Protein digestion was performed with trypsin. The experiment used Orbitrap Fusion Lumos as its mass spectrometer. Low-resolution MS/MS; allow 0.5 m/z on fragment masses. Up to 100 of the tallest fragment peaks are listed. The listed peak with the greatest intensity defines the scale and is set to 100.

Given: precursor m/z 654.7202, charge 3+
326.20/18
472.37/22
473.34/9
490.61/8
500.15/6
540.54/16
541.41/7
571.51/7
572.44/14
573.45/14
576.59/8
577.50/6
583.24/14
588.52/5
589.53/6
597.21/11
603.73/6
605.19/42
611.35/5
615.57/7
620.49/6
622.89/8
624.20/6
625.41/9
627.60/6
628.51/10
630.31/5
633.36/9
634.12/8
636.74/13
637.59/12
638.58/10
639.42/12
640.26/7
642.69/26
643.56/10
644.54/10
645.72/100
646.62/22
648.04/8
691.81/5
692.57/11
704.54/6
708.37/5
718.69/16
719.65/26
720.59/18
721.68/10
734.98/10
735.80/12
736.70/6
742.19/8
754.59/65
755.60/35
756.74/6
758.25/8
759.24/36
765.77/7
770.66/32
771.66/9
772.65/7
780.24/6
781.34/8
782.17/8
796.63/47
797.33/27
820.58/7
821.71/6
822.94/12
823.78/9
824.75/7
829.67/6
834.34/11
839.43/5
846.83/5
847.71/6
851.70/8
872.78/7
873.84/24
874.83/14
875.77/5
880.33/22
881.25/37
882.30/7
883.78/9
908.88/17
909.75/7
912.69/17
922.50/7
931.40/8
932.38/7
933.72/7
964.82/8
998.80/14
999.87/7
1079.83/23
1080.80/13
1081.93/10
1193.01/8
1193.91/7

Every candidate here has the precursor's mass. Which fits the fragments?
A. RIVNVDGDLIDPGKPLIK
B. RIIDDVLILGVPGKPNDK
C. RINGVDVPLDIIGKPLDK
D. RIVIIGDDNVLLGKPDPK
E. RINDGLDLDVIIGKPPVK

Choice C, RINGVDVPLDIIGKPLDK. Matches among the b and y ions: 8 for A, 5 for B, 15 for C, 8 for D and 5 for E.

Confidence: very strong, 98%
Ion assignments: 472.37 = y4, 770.66 = y7, 883.78 = y8, 998.80 = y9, 500.15 = y9^2, 605.19 = y11^2, 540.54 = b5, 754.59 = b7, 964.82 = b9, 1079.83 = b10, 597.21 = b11^2, 908.88 = b17^2, 645.72 = y12-18^2, 473.34 = y4 M+1, 541.41 = b5 M+1, 755.60 = b7 M+1, 771.66 = y7 M+1, 999.87 = y9 M+1, 1080.80 = b10 M+1